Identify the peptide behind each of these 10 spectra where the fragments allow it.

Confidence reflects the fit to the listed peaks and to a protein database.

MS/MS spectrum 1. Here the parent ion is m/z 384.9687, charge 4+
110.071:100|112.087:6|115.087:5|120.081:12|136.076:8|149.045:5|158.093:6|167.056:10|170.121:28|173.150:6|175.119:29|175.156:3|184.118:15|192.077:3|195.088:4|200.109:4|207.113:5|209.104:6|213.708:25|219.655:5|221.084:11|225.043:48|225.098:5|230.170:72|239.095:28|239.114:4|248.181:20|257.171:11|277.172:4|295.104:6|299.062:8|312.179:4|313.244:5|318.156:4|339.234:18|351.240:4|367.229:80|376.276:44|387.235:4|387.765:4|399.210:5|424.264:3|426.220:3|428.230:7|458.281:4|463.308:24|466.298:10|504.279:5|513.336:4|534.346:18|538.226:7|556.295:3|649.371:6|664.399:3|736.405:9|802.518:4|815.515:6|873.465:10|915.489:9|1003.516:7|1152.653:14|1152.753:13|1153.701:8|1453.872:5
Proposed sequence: (tmt)-HVPTHSDASK(tmt) (high)
Precursor mass error: -0.3 ppm
Intensity explained: 51%
Cleavages seen: 8 of 9
Source protein: PDZ and LIM domain protein 5 (PDLIM5, Q96HC4)
Specificity: one end was not made by the enzyme
Order taken from the database: P3-T4
Ion assignments:
110.071: imm H
184.118: b1^2
225.098: internal-HS
230.170: whole tag
239.114: internal-TH
339.234: a1
367.229: b1
376.276: y1
428.230: y6-H2O^2
463.308: y2
466.298: b2
534.346: y3
538.226: internal-PTHSD
649.371: y4
664.399: b4
736.405: y5
873.465: y6
1003.516: b7

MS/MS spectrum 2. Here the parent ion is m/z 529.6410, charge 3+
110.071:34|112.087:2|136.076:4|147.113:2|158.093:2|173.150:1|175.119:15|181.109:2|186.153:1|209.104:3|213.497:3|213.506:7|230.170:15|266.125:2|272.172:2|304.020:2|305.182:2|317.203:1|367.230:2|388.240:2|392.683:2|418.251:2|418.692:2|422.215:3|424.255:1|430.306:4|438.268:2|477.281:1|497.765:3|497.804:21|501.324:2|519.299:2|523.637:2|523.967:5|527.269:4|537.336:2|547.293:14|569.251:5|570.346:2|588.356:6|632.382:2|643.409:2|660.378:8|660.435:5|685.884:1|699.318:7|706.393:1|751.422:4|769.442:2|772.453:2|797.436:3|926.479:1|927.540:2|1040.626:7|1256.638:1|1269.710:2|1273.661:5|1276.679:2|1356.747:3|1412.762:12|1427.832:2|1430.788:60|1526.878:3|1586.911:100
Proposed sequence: (tmt)-STEIHEQK(tmt)R with an M+1 precursor (high)
Intensity explained: 28%
Cleavages seen: 7 of 8
Source protein: Mucin-like protein 3 (MUCL3, Q3MIW9)
Order taken from the database: Q7-K8
Ion assignments:
110.071: imm H
112.087: imm R-NH3
158.093: y1-NH3
175.119: y1
230.170: whole tag
317.203: b1
418.251: b2
519.299: a3
523.637: p-NH3^3
523.967: p-NH3^3 isotope
547.293: b3
632.382: a4
643.409: y3-NH3
660.378: b4
660.435: y3
769.442: a5
772.453: y4-NH3
797.436: b5
926.479: b6
1269.710: y8

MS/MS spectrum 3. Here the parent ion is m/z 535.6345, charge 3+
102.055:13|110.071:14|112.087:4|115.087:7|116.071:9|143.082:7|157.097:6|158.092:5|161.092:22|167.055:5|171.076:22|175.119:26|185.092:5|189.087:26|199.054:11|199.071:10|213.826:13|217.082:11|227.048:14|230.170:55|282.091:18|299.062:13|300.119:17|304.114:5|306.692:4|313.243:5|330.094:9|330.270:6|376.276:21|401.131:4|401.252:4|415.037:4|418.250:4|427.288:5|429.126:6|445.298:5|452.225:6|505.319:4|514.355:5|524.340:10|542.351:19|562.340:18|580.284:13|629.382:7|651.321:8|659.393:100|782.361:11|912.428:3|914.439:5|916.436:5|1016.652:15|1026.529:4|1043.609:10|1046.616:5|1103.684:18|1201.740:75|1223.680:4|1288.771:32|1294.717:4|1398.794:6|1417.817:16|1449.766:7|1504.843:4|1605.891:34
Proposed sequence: TSESPSK(tmt)PGEK(tmt) (high)
Precursor mass error: -0.4 ppm
Intensity explained: 44%
Cleavages seen: 7 of 10
Source protein: Isoform 5 of Calpastatin (CAST, P20810-5)
Order taken from the database: T1-S2, E3-P5
Ion assignments:
102.055: imm E
161.092: a2
171.076: b2-H2O
189.087: b2
230.170: whole tag
300.119: b3-H2O
304.114: internal-SES
376.276: y1
505.319: y2
524.340: internal-PSK(tmt)-H2O
542.351: internal-PSK(tmt)
562.340: y3
629.382: internal-SPSK(tmt)
659.393: y4
1016.652: y5
1026.529: b8-NH3
1103.684: y6
1398.794: y9-H2O

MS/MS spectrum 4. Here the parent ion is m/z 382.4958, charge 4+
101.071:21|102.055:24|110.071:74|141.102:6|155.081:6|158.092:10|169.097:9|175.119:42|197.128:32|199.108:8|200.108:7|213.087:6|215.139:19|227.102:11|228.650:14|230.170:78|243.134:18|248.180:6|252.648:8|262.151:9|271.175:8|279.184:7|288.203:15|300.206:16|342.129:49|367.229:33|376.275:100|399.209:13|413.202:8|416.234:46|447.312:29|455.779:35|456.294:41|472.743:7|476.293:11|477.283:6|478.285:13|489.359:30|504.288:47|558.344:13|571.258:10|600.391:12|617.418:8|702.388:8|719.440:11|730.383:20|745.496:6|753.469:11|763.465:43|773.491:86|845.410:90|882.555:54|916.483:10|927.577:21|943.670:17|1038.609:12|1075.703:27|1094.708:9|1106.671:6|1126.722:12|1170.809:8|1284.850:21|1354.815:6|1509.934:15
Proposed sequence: (tmt)-AN(deam)K(tmt)HQIK(tmt) (high)
Precursor mass error: -0.5 ppm
Intensity explained: 36%
Cleavages seen: 5 of 6
Source protein: Large ribosomal subunit protein uL23 (RPL23A, P62750)
Order taken from the database: A1-N2
Ion assignments:
101.071: imm Q
110.071: imm H
230.170: whole tag
376.275: y1
399.209: b2-NH3
416.234: b2
455.779: b4^2
489.359: y2
600.391: y3-NH3
617.418: y3
745.496: a3
773.491: b3
1038.609: b5
1094.708: y5-NH3

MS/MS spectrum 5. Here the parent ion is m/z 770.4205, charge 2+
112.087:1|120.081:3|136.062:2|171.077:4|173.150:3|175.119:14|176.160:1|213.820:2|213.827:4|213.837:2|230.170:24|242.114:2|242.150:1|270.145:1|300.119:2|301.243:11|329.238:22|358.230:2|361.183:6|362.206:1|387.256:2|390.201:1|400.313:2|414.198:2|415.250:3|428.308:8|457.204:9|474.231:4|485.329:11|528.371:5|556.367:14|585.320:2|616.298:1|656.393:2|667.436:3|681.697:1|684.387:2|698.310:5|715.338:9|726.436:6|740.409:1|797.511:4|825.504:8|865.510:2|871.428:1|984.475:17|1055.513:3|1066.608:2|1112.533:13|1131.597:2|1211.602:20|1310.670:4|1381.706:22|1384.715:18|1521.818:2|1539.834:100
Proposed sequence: (tmt)-VVGAP(ox)GVP(ox)GAP(ox)GER (medium)
Ion assignments:
112.087: imm R-NH3
171.077: internal-P(ox)G
175.119: y1
230.170: whole tag
242.114: internal-GAP(ox)
270.145: internal-P(ox)GV
300.119: internal-P(ox)GE
301.243: a1
329.238: b1
361.183: y3
400.313: a2
428.308: b2
457.204: y4-NH3
474.231: y4
485.329: b3
528.371: a4
556.367: b4
698.310: y7-NH3
715.338: y7
726.436: b6
797.511: a7
825.504: b7
871.428: y9
984.475: y10
1055.513: y11
1066.608: b10
1112.533: y12
1211.602: y13
1539.834: p

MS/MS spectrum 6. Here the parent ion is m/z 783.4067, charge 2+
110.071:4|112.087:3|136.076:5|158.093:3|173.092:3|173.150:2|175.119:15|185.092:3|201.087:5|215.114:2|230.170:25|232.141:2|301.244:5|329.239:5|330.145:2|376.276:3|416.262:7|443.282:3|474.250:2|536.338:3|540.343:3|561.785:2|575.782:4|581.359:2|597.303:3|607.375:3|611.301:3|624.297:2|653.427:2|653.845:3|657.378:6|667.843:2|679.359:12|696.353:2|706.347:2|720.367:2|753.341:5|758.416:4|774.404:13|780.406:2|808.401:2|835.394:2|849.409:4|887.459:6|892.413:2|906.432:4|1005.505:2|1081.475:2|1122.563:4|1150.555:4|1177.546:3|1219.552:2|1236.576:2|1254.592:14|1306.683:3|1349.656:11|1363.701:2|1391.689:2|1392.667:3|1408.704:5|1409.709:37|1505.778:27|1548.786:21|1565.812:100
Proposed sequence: not identified

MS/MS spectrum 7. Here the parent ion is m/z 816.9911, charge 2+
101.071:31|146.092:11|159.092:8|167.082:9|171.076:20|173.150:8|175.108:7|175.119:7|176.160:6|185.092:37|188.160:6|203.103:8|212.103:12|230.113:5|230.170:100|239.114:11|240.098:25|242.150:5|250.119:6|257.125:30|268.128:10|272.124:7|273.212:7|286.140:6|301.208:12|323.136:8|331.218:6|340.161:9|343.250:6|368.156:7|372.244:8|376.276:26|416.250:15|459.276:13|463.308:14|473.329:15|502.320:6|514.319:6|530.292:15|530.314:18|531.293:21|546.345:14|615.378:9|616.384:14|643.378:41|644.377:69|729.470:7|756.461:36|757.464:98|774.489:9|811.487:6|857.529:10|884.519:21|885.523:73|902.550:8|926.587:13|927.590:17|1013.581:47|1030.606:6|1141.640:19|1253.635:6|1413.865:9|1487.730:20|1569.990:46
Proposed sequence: (tmt)-AASALPALVM(ox)SK(tmt) (medium)
Ion assignments:
230.170: whole tag
273.212: a1
301.208: b1
372.244: b2
376.276: y1
459.276: b3
463.308: y2
502.320: a4
530.314: b4
546.345: y3-CH4SO
811.487: b7
926.587: y7-CH4SO

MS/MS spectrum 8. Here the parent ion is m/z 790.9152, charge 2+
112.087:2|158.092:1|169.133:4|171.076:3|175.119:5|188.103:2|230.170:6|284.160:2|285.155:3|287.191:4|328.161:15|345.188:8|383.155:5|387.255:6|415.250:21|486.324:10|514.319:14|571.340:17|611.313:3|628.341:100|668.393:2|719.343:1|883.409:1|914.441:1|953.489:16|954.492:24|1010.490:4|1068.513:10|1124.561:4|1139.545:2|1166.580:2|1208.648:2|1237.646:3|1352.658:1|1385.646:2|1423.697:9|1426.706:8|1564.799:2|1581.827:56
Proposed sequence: (tmt)-GQVGPP(ox)GDP(ox)GLP(ox)GR (medium)
Ion assignments:
112.087: imm R-NH3
158.092: y1-NH3
171.076: internal-P(ox)G
175.119: y1
230.170: whole tag
284.160: internal-P(ox)GL
285.155: internal-QVG
287.191: b1
328.161: y3-NH3
345.188: y3
383.155: internal-PP(ox)GD
387.255: a2
415.250: b2
486.324: a3
514.319: b3
571.340: b4
611.313: y6-NH3
628.341: y6
668.393: b5
953.489: b8
1010.490: y10
1166.580: y12

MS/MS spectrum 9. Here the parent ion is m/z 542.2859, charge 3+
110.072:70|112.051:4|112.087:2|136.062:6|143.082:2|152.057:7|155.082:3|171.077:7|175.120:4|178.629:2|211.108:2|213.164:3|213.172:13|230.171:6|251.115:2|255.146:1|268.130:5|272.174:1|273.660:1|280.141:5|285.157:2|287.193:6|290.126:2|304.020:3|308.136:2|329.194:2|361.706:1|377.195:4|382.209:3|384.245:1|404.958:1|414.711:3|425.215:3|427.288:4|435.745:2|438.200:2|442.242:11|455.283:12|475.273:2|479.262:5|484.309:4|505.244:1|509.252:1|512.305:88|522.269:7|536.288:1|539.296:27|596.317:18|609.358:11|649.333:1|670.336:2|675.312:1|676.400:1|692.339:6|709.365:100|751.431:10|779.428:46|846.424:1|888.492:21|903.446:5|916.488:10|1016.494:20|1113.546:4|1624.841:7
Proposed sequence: (tmt)-GPAGPP(ox)GHP(ox)GPP(ox)GPR (medium)
Ion assignments:
110.072: imm H
112.087: imm R-NH3
143.082: internal-P(ox)G-CO
155.082: internal-GP
171.077: internal-P(ox)G
175.120: y1
211.108: internal-PP(ox)
230.171: whole tag
251.115: internal-HP(ox)
255.146: y2-NH3
268.130: internal-GPP(ox)
272.174: y2
287.193: b1
308.136: internal-P(ox)GH
329.194: y3
384.245: b2
425.215: y4-NH3
427.288: a3
438.200: internal-P(ox)GPP(ox)G
442.242: y4
455.283: b3
484.309: a4
512.305: b4
522.269: y5-NH3
536.288: p-H2O^3
539.296: y5
596.317: y6
609.358: b5
692.339: y7-NH3
709.365: y7
751.431: a7
779.428: b7
846.424: y8
888.492: a8
903.446: y9
916.488: b8
1016.494: y10
1113.546: y11
1624.841: p

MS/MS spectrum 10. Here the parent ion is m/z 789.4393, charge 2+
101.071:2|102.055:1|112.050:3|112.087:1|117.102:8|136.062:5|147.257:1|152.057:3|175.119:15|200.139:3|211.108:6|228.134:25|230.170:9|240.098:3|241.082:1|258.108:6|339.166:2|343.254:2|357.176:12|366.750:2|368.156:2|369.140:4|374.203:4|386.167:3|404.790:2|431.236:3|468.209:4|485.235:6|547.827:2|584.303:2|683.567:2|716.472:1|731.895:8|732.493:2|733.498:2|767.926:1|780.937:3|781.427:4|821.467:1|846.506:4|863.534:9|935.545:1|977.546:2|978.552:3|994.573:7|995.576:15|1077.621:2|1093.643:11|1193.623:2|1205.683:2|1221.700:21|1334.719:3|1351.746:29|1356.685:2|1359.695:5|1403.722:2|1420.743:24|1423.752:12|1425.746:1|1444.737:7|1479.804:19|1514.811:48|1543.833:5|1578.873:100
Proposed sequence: VQEQVMMTVK(tmt)R (high)
Precursor mass error: +0.5 ppm
Intensity explained: 30%
Cleavages seen: 7 of 10
Source protein: Plakophilin-1 (PKP1, Q13835)
Order taken from the database: V1-Q2, T8-K10
Ion assignments:
101.071: imm Q
102.055: imm E
112.087: imm R-NH3
175.119: y1
200.139: a2
211.108: b2-NH3
228.134: b2
230.170: whole tag
339.166: b3-H2O
357.176: b3
368.156: internal-QEQ-H2O
386.167: internal-QEQ
468.209: b4-NH3
485.235: b4
584.303: b5
732.493: y4
846.506: y5-NH3
863.534: y5
977.546: y6-NH3
994.573: y6
1093.643: y7
1221.700: y8

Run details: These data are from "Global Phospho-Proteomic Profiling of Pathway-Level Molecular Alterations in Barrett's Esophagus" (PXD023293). Taxonomy: Homo sapiens. Digestion enzyme: trypsin. Spectra were acquired on Q Exactive HF-X. Fragment peaks have been charge-reduced to 1+ wherever their charge could be determined.